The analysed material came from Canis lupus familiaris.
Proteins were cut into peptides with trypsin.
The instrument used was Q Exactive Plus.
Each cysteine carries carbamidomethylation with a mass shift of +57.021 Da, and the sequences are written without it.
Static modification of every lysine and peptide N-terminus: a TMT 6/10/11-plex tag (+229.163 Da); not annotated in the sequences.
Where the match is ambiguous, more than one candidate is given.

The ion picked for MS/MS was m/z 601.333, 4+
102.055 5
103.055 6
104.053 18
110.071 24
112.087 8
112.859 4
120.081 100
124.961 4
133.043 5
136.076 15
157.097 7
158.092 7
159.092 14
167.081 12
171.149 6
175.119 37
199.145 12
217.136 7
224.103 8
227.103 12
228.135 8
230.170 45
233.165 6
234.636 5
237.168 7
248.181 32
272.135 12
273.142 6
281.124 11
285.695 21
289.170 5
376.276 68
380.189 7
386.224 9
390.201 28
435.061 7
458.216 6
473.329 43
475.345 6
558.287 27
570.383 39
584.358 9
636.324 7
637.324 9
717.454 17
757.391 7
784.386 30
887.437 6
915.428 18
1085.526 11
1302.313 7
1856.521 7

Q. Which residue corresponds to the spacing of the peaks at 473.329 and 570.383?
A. Observed 97.054, residue mass 97.053, matched to proline (P).

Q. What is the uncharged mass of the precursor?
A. 2401.303 Da; that is (m/z − 1.00728) times 4.

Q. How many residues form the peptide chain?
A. Its length is 18 residues.

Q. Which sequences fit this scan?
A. CPAPEMLGGPSVFIFPPK (prob. 0.99)

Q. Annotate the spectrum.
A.
Imm-E	102.055
Imm-M	104.053
Imm-F	120.081
Imm-C(cam)	133.043
int(PE)	227.103
int(LGG)	228.135
intact tag	230.170
y2++	237.168
y3++	285.695
y1+	376.276
b1+	390.201
y2+	473.329
b3+	558.287
y3+	570.383
y4+	717.454
b5+	784.386
a6+	887.437
b6+	915.428
b8+	1085.526

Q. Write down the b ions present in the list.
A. b1, b3, b5, b6 and b8.